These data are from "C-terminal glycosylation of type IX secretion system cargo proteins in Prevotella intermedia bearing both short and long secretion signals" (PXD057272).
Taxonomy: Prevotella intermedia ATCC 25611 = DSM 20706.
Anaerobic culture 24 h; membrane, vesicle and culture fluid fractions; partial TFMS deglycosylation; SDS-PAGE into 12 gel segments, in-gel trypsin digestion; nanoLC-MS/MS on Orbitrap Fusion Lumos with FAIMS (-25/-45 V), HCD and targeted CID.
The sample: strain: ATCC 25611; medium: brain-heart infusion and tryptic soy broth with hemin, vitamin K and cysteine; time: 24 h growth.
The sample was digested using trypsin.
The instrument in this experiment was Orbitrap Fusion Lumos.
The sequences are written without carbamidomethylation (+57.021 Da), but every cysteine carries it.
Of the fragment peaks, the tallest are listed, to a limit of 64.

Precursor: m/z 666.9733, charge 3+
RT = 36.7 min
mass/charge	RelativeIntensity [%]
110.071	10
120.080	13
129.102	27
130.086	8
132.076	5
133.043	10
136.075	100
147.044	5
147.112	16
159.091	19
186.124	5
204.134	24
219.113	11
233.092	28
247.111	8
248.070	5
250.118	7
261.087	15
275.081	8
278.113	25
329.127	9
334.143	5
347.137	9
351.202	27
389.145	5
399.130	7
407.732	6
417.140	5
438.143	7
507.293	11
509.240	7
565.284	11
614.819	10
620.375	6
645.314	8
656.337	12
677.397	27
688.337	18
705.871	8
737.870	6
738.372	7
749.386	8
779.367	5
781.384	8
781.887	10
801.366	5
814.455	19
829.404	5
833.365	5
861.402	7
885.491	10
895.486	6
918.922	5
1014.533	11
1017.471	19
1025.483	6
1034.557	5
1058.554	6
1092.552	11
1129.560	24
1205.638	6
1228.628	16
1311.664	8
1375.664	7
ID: YNCSVM[Oxidation]VDEAHGLGVFGK
P(correct): 0.99
Mods: oxidation on M6
Mass error: +0.3 ppm
Intensity explained: 78%
Residues whose order the peaks leave open: Y1-N2, G14-V15
Matched peaks: 147.112 -> y(1) | 204.134 -> y(2) | 351.202 -> y(3) | 507.293 -> y(5) | 620.375 -> y(6) | 677.397 -> y(7) | 814.455 -> y(8) | 407.732 -> y(8)++ | 885.491 -> y(9) | 1014.533 -> y(10) | 1129.560 -> y(11) | 565.284 -> y(11)++ | 1228.628 -> y(12) | 614.819 -> y(12)++ | 1375.664 -> y(13) | 688.337 -> y(13)++ | 737.870 -> y(14)++ | 781.384 -> y(15)++ | 861.402 -> y(16)++ | 278.113 -> b(2) | 438.143 -> b(3) | 129.102 -> y(1)-H2O | 130.086 -> y(1)-NH3 | 186.124 -> y(2)-H2O | 1311.664 -> y(13)-CH4SO | 656.337 -> y(13)-CH4SO++ | 705.871 -> y(14)-CH4SO++ | 749.386 -> y(15)-CH4SO++ | 829.404 -> y(16)-CH4SO++ | 261.087 -> b(2)-NH3 | 250.118 -> a(2) | 219.113 -> internal VM[Oxidation]-CO | 247.111 -> internal VM[Oxidation] | 248.070 -> internal CS | 275.081 -> internal NC | 329.127 -> internal CSV-H2O | 334.143 -> internal SVM[Oxidation] | 347.137 -> internal CSV | 110.071 -> immonium H | 120.080 -> immonium F | 133.043 -> immonium C(cam) | 136.075 -> immonium Y | 738.372 -> y(14)++ 13C | 781.887 -> y(15)++ 13C